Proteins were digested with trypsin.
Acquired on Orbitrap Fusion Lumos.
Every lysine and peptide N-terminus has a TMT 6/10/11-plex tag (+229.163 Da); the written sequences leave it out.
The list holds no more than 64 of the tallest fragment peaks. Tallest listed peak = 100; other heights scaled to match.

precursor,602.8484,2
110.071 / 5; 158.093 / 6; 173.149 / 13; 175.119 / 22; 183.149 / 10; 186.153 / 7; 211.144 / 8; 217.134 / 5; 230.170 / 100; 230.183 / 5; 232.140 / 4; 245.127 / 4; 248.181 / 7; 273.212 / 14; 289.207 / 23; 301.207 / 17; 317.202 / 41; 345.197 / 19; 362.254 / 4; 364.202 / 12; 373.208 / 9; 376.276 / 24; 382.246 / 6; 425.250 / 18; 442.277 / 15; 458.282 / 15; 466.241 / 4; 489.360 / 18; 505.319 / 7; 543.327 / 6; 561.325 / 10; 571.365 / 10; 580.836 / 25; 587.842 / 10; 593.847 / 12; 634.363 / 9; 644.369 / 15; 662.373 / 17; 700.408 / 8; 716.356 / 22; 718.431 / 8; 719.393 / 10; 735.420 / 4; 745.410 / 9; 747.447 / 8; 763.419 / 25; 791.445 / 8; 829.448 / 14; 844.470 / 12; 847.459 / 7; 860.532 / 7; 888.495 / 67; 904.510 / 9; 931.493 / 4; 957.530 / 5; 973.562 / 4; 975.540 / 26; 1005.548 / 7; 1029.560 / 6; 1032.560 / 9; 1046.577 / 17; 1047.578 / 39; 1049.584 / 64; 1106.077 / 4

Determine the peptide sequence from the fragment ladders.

The precursor, m/z 602.8484 with charge state 2+, has neutral mass 1203.682 Da.

y-ion ladder, read starting at the C-terminus, from H2O plus a proton (19.018):
y1 175.119: +156.101 = R
y2 232.140: +57.021 = G
y4 442.277: +210.137 = possibly L/I + P
y5 543.327: +101.050 = T
y6 644.369: +101.042 = T
y7 791.445: +147.076 = F
y8 888.495: +97.050 = P
Gap between the last y ion and the whole peptide (MH+): 316.19 = S with the terminal +229.16

b ladder (N-terminus first), start = proton (1.007):
b1 317.202: +316.195 = S with the terminal +229.16
b3 561.325: +244.123 = possibly F + P, or L/I + M
b4 662.373: +101.048 = T
b5 763.419: +101.046 = T
b7 973.562: +210.143 = possibly L/I + P
MH+ - H2O - last b ion: 213.12 = possibly G + R, or N + V

Result: SPFTT[gap 210.143]GR, incomplete where a mass is shown.

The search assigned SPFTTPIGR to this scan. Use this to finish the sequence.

The gap of 210.143 is PI, calculated 210.137.
The peptide's calculated mass is 1203.681 Da.

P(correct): 0.99
Ion assignments:
175.119 → y_1
232.140 → y_2
442.277 → y_4
543.327 → y_5
644.369 → y_6
791.445 → y_7
888.495 → y_8
317.202 → b_1
561.325 → b_3
662.373 → b_4
763.419 → b_5
973.562 → b_7
158.093 → y_1-NH3
425.250 → y_4-NH3
745.410 → b_5-H2O
289.207 → a_1
735.420 → a_5
593.847 → p-H2O++
230.170 → cleaved tag